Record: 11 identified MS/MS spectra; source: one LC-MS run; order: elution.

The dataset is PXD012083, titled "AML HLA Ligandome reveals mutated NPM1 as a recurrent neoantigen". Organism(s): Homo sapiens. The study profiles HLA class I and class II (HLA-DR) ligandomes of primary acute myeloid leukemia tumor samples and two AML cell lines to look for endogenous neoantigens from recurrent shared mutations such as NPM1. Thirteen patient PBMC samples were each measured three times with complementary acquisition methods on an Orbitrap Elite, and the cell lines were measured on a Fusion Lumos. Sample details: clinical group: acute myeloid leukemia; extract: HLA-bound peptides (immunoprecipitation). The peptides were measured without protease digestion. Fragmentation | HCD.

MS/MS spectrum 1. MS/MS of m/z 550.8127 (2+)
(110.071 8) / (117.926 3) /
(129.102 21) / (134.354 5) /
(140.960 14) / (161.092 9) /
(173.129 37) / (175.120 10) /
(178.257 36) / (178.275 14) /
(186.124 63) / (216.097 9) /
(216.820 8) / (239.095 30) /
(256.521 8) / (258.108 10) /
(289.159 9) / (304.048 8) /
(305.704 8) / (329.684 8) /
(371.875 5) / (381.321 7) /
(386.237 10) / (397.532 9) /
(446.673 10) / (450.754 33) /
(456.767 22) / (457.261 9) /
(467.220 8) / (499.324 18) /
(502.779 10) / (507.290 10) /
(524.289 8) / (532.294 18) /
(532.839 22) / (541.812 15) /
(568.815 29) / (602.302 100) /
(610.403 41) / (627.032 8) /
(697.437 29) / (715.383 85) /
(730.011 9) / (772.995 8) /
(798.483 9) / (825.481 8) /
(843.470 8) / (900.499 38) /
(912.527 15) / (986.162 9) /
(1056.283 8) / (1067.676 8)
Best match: SIGKIGGAQNR
How sure: 99%
Explained peaks: 173.129 a2, 175.120 y1, 289.159 y2, 386.237 b4, 450.754 y9^2, 499.324 b5, 507.290 y10^2, 541.812 p-18^2, 602.302 y6, 715.383 y7, 843.470 y8, 900.499 y9

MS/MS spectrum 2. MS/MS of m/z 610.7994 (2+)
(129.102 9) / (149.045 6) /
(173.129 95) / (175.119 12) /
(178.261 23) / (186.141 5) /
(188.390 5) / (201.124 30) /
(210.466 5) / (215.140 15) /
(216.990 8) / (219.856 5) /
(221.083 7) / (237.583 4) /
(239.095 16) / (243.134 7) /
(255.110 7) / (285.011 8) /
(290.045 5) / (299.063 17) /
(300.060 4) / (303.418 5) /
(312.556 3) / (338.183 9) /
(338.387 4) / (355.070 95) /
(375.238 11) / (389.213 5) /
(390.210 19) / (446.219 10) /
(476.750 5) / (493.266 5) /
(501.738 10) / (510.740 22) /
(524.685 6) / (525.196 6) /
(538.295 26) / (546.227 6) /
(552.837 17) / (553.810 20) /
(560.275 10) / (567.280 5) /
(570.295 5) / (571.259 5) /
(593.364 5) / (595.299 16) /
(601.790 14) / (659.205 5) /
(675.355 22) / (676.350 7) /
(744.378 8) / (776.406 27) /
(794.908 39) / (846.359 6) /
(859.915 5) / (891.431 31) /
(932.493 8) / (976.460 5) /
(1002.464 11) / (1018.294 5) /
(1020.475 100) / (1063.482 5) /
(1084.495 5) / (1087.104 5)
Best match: TVEDTHYVTR
How sure: 99%
Explained peaks: 173.129 a2, 175.119 y1, 201.124 b2, 338.183 y5^2, 375.238 y3, 446.219 y7^2, 501.738 y8-18^2, 510.740 y8^2, 538.295 y4, 560.275 y9^2, 601.790 p-18^2, 675.355 y5, 776.406 y6, 846.359 b7, 891.431 y7, 1002.464 y8-18, 1020.475 y8

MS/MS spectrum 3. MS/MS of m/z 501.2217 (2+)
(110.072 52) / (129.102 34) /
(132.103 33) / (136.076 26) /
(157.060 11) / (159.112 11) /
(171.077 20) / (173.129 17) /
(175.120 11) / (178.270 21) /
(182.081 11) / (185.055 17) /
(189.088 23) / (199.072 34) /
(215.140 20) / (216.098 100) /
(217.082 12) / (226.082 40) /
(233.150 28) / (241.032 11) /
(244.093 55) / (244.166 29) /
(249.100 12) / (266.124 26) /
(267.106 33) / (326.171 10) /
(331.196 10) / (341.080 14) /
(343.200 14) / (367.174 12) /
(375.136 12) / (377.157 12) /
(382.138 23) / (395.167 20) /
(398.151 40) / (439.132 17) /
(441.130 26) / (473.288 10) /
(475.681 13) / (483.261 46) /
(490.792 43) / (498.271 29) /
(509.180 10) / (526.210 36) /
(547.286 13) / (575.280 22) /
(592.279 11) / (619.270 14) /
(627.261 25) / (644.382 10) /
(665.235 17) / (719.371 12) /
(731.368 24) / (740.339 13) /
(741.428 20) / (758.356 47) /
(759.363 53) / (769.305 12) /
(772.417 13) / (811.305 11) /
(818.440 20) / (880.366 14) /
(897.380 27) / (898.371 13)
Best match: NEMEHQTL
How sure: 98%
Explained peaks: 110.072 immonium H, 132.103 y1, 215.140 y2-18, 216.098 a2, 226.082 b2-18, 233.150 y2, 244.093 b2, 343.200 y3-18, 367.174 internal HQT, 375.136 b3, 377.157 internal EHQ-18, 395.167 internal EHQ, 398.151 internal MEH, 498.271 y4, 526.210 internal MEHQ, 740.339 y6-18, 758.356 y6, 769.305 b6

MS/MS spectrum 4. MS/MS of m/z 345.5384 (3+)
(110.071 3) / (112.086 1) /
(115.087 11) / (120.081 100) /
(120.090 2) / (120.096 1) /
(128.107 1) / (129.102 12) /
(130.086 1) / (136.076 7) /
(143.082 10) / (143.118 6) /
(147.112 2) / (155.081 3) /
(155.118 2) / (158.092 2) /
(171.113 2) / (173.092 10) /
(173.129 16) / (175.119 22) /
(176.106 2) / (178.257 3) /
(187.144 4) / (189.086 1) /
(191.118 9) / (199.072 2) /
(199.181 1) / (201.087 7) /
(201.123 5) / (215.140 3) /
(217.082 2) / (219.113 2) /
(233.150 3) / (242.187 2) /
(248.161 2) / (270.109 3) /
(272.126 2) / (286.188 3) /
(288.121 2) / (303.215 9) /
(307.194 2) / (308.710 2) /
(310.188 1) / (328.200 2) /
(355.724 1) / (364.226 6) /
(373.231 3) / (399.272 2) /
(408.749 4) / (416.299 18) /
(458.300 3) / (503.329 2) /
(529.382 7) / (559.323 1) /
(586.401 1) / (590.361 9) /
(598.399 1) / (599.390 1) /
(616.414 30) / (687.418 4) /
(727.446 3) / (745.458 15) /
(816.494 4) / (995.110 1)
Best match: FAAESIIKR
How sure: 99%
Explained peaks: 112.086 immonium R-17, 115.087 internal AA-28, 120.081 immonium F, 143.082 internal AA, 158.092 y1-17, 173.092 internal AE-28, 173.129 internal SI-28, 175.119 y1, 189.086 internal ES-28, 191.118 a2, 199.072 internal ES-18, 201.087 internal AE, 201.123 internal SI, 217.082 internal ES, 219.113 b2, 242.187 internal IK, 270.109 internal AES-18, 272.126 internal AAE, 286.188 y2-17, 288.121 internal AES, 303.215 y2, 308.710 y5^2, 364.226 y6-18^2, 373.231 y6^2, 399.272 y3-17, 408.749 y7^2, 416.299 y3, 529.382 y4, 598.399 y5-18, 599.390 y5-17, 616.414 y5, 727.446 y6-18, 745.458 y6, 816.494 y7

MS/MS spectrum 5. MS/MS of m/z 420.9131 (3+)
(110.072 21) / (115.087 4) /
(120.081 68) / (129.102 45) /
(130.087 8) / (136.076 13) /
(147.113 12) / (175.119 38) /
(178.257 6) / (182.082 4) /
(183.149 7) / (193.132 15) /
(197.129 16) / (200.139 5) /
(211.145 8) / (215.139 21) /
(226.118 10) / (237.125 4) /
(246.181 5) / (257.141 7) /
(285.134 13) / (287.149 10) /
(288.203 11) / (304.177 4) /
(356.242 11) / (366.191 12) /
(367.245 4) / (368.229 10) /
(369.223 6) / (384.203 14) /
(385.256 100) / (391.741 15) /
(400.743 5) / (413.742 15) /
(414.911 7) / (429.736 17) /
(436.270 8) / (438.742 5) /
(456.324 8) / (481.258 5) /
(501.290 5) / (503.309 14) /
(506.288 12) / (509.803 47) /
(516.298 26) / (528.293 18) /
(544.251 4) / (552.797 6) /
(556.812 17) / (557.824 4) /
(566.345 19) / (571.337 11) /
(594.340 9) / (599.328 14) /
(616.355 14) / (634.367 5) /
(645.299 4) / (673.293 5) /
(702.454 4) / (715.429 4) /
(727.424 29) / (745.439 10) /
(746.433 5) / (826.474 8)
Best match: ELFRAKMPLR
How sure: 99%
Explained peaks: 120.081 immonium F, 175.119 y1, 183.149 internal PL-28, 193.132 y3^2, 200.139 internal AK, 211.145 internal PL, 215.139 a2, 288.203 y2, 304.177 internal FR, 356.242 internal RAK, 367.245 y3-18, 368.229 y3-17, 385.256 y3, 414.911 p-18^3, 429.736 b7-18^2, 436.270 y7^2, 438.742 b7^2, 501.290 y8-17^2, 503.309 internal FRAK, 509.803 y8^2, 516.298 y4, 528.293 b4-18, 566.345 y9^2, 599.328 b5-18, 715.429 y6, 727.424 b6-18, 745.439 b6

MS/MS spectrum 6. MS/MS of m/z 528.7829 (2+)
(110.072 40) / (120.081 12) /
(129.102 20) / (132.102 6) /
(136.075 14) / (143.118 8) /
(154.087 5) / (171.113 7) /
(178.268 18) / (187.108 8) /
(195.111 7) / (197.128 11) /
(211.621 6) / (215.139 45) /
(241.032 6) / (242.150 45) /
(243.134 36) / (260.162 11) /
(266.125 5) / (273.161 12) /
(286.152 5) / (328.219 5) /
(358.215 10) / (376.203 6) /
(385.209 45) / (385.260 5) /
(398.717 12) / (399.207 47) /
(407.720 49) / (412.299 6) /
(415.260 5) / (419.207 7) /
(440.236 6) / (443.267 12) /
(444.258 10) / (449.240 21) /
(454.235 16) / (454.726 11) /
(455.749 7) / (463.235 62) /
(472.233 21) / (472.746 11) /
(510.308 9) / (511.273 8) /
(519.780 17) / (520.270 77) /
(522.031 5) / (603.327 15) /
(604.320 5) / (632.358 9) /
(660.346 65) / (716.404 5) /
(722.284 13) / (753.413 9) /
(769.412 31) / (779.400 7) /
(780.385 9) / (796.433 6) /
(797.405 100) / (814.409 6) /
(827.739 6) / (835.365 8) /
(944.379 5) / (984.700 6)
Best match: ERFGLGHQL
How sure: 98%
Explained peaks: 110.072 immonium H, 120.081 immonium F, 132.102 y1, 143.118 internal GL-28, 171.113 internal GL, 242.150 y2-18, 243.134 y2-17, 260.162 y2, 266.125 internal HQ, 286.152 b2, 399.207 b7^2, 454.726 b8-17^2, 455.749 y8-17^2, 463.235 b8^2, 472.233 b4-18, 519.780 p-18^2, 520.270 p-17^2, 603.327 b5, 660.346 b6, 769.412 a7, 779.400 b7-18, 780.385 b7-17, 797.405 b7

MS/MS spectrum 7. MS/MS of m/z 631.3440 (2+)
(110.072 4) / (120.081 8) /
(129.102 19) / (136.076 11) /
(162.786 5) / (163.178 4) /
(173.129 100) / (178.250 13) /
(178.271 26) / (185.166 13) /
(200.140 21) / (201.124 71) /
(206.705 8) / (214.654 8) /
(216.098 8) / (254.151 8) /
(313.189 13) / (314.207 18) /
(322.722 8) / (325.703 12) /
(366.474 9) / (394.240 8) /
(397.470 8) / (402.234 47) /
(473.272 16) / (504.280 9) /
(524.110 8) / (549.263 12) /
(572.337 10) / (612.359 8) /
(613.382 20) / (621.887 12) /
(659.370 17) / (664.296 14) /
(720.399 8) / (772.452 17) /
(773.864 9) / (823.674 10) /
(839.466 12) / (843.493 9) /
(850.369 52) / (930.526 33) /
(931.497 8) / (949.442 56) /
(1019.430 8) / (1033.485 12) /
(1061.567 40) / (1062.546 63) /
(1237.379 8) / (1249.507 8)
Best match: TVMSALSVAPSKA
How sure: 99%
Explained peaks: 173.129 a2, 200.140 y2-18, 201.124 b2, 313.189 internal PSK, 402.234 y4, 473.272 y5, 572.337 y6, 659.370 y7, 772.452 y8, 843.493 y9, 930.526 y10, 1061.567 y11

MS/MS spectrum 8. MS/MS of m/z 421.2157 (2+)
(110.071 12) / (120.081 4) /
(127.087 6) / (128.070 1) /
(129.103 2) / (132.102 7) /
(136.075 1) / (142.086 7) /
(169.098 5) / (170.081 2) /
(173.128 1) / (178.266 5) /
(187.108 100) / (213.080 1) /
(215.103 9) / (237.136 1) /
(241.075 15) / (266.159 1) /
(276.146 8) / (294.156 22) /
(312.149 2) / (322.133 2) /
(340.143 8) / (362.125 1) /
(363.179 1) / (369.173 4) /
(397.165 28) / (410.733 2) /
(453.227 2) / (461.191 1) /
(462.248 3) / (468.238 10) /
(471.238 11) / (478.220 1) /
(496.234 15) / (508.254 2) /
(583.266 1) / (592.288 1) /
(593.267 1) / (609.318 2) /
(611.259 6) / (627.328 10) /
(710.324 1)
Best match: DVGVHCVL
How sure: 98%
Explained peaks: 110.071 immonium H, 132.102 y1, 187.108 a2, 213.080 internal HC-28, 215.103 b2, 237.136 internal VH, 241.075 internal HC, 294.156 internal GVH, 340.143 internal VHC, 397.165 internal GVHC, 453.227 y4-18, 471.238 y4, 508.254 b5, 583.266 a6, 611.259 b6, 627.328 y6, 710.324 b7

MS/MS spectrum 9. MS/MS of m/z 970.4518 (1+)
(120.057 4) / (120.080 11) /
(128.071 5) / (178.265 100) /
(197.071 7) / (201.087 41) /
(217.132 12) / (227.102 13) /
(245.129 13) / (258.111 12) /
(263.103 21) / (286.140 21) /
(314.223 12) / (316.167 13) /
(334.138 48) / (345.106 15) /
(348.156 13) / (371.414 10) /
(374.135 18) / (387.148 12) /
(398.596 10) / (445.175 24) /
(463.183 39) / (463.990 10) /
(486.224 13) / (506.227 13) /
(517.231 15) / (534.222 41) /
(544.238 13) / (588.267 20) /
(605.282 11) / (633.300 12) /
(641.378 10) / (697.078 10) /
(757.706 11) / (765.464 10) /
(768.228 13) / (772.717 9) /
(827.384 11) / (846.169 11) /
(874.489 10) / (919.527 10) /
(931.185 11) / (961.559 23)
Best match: AEFDAVVGY
How sure: 98%
Explained peaks: 120.080 immonium F, 201.087 b2, 286.140 internal DAV, 334.138 internal FDA, 348.156 b3, 445.175 b4-18, 463.183 b4, 506.227 a5, 534.222 b5

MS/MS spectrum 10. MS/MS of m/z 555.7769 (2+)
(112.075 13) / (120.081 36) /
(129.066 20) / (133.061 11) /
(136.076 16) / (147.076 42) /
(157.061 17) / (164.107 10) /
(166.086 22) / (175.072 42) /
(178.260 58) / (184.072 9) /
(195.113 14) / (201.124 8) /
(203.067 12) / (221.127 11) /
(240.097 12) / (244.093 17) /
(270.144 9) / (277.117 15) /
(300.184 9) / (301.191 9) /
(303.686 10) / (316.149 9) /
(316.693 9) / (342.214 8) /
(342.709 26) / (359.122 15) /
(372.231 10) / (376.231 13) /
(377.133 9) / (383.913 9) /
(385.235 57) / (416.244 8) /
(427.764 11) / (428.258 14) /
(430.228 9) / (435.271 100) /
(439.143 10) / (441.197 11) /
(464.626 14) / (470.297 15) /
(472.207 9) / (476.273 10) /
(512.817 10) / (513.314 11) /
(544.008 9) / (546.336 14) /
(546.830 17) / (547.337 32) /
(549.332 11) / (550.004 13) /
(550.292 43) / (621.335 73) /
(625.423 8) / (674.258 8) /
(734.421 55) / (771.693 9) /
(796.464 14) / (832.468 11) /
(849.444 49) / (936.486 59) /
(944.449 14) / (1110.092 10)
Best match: SSSDLADLRF
How sure: 99%
Explained peaks: 120.081 immonium F, 147.076 a2, 157.061 b2-18, 166.086 y1, 175.072 b2, 203.067 internal SD, 244.093 b3-18, 316.149 internal SDL, 359.122 b4-18, 377.133 b4, 435.271 y3, 472.207 b5-18, 550.292 y4, 621.335 y5, 734.421 y6, 849.444 y7, 936.486 y8

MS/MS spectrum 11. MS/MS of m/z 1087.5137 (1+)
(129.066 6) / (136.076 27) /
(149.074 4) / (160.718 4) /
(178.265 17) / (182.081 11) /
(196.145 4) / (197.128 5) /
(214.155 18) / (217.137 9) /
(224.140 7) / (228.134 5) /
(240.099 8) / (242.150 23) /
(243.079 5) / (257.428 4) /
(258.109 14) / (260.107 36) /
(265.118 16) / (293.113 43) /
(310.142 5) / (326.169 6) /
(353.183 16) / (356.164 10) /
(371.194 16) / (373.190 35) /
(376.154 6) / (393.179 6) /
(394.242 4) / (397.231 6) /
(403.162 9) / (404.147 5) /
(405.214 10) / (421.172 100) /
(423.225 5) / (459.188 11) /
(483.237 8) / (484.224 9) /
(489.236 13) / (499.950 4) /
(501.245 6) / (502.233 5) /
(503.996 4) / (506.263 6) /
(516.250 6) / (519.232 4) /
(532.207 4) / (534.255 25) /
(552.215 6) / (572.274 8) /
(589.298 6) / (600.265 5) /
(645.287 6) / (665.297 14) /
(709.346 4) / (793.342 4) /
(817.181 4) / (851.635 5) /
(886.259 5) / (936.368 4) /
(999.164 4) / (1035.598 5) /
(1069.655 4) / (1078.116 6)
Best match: YEQLMQLY
How sure: 99%
Explained peaks: 136.076 immonium Y, 182.081 y1, 265.118 a2, 293.113 b2, 353.183 internal EQL-18, 371.194 internal EQL, 373.190 internal QLM, 393.179 a3, 405.214 y3-18, 421.172 b3, 423.225 y3, 502.233 internal EQLM, 506.263 a4, 516.250 b4-18, 534.255 b4, 665.297 b5